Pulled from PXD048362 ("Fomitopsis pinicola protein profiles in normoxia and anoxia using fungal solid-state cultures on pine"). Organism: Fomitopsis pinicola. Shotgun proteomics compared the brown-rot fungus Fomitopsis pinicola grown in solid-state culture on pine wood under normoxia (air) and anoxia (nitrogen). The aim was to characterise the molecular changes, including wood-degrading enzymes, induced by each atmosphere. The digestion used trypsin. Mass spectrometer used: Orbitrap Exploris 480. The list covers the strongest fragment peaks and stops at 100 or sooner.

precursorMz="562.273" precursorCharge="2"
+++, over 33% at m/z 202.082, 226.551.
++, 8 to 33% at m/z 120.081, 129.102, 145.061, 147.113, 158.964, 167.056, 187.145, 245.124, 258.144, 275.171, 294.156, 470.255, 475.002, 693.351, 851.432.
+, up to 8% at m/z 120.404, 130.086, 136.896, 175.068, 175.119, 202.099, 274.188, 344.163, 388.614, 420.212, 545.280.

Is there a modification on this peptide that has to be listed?
No reportable modification.

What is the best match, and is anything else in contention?
1. SGGAGTGFDVQK, 99%

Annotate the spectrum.
  147.113 y1
  275.171 y2
  693.351 y6
  851.432 y8
  145.061 b2
  202.082 b3
  129.102 y1-H2O
  130.086 y1-NH3
  258.144 y2-NH3
  120.081 imm. F

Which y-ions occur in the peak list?
y1, y2, y6 and y8.

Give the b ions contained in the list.
b2 and b3.

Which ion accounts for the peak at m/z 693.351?
m/z 693.351 is labelled y6, which refers to the last 6 residues (GFDVQK), charge 1+.